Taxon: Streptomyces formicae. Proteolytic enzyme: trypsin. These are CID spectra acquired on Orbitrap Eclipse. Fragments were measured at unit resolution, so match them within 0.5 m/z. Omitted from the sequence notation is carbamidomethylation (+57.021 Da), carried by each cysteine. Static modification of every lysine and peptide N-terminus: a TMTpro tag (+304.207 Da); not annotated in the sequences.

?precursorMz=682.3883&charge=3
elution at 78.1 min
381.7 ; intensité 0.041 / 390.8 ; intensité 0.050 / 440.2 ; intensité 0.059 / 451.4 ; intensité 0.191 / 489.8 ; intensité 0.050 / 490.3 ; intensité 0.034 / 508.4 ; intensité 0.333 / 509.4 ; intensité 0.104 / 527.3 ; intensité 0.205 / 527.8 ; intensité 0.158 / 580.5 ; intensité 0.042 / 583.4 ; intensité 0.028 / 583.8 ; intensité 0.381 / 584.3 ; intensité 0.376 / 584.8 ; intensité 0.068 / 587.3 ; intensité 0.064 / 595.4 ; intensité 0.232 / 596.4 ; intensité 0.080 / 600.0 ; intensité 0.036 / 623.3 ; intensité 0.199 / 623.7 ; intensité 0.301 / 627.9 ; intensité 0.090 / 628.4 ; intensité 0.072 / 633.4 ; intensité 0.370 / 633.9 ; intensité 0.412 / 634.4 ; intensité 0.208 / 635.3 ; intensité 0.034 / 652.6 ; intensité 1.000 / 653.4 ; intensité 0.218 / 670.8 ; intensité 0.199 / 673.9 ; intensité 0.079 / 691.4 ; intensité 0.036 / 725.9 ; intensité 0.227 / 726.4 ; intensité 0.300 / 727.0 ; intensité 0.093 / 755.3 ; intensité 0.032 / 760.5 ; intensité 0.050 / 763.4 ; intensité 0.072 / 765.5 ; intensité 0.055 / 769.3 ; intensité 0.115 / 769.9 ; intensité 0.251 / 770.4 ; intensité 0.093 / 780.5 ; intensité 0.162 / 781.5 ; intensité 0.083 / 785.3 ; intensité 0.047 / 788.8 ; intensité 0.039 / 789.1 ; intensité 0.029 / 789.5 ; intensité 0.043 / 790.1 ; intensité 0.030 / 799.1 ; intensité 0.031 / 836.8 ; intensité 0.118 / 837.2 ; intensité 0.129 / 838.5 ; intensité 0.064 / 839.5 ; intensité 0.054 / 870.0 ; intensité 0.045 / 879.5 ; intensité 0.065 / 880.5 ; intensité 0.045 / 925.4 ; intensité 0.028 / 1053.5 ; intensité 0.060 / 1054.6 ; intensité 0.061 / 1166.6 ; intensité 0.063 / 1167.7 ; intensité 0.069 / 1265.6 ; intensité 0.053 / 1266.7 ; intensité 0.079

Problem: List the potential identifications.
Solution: GDTLFSAGIVQGSGK (0.99)

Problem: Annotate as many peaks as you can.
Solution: 451.4 = y1, 508.4 = y2, 595.4 = y3, 652.6 = y4, 780.5 = y5, 390.8 = y5++, 879.5 = y6, 691.4 = b4, 838.5 = b5, 925.4 = b6, 1053.5 = b8, 527.3 = b8++, 1166.6 = b9, 583.8 = b9++, 1265.6 = b10, 633.4 = b10++, 769.9 = b13++, 763.4 = y5-NH3, 489.8 = b7-H2O++, 760.5 = b13-H2O++, 789.1 = b14-H2O++, 509.4 = y2 13C, 596.4 = y3 13C, 781.5 = y5 13C, 880.5 = y6 13C

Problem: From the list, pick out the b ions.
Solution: b4, b5, b6, b8, b9, b10 and b13.

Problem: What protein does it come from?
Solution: Ribosome-binding ATPase YchF (ychF, A0A291QEH1), residues 174 to 188.